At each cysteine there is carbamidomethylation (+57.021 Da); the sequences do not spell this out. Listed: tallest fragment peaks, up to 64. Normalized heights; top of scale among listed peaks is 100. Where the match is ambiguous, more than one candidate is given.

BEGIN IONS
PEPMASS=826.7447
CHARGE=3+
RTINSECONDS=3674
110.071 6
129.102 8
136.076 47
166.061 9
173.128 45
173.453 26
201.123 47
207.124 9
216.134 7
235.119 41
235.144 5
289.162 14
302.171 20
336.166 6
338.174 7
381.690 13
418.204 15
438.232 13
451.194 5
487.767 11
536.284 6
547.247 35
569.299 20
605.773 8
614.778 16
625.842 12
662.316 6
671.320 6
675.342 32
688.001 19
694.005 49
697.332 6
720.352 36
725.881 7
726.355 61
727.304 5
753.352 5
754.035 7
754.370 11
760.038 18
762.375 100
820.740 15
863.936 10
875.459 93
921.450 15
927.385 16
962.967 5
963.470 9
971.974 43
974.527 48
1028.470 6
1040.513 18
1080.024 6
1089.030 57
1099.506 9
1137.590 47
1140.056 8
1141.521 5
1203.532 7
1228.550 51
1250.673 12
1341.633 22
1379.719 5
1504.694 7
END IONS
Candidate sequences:
1) SITPHTDFEAEIYVLSKEEGGR (confidence 0.99)
Theoretical neutral mass: 2477.2074 Da
Precursor error: +2.0 ppm
Share of listed intensity explained: 82%
Bonds covered: 16 of 21
Source protein: Elongation factor Tu (tuf, A0AA86DX87)
Taxon: Sulfurospirillum multivorans
Stretches of unproven order: S1-I2, P4-H5, F8-E9, G20-R22
Interpreted peaks: {"110.071": "immonium H", "136.076": "immonium Y", "173.128": "a2", "201.123": "b2", "207.124": "internal-PH-CO", "216.134": "internal-SK", "235.119": "internal-PH", "289.162": "y3", "302.171": "b3", "336.166": "internal-TPH", "338.174": "y6++", "381.690": "y7++", "418.204": "y4", "438.232": "y8++", "451.194": "internal-PHTD", "487.767": "y9++", "536.284": "b5", "547.247": "y5", "569.299": "y10++", "605.773": "b11-H2O++", "614.778": "b11++", "625.842": "y11++", "662.316": "b12-H2O++", "671.320": "b12++", "675.342": "y6", "725.881": "y13++", "726.355": "y19+++", "727.304": "internal-PHTDFE", "760.038": "y20+++", "762.375": "y7", "820.740": "precursor-H2O+++", "863.936": "y15++", "875.459": "y8", "921.450": "y16++", "962.967": "y17-H2O++", "963.470": "y17-H2O++ isotope", "971.974": "y17++", "974.527": "y9", "1028.470": "b9", "1080.024": "y19-H2O++", "1089.030": "y19++", "1099.506": "b10", "1137.590": "y10", "1228.550": "b11", "1250.673": "y11", "1341.633": "b12", "1379.719": "y12", "1504.694": "b13"}

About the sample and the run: The study's record names Sulfurospirillum multivorans and Sulfurospirillum cavolei NBRC 109482. Sample details: material: cells; extract: crude extract, short SDS gel cleanup. The proteins had been digested by trypsin. The mass spectrometer used was Orbitrap Fusion, with HCD as the fragmentation method.